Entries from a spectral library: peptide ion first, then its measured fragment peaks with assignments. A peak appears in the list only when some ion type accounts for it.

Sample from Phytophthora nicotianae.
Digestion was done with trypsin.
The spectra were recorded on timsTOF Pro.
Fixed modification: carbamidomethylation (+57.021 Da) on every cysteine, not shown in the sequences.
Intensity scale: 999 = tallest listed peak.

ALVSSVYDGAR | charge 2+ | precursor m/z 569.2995
284.199 13 b3
524.781 15 y10-H2O^2
581.267 230 y5
662.325 12 y6-H2O
680.340 207 y6
749.357 24 y7-H2O
767.374 459 y7
836.395 98 y8-H2O
854.405 999 y8
953.475 473 y9
Confidence in the match: very strong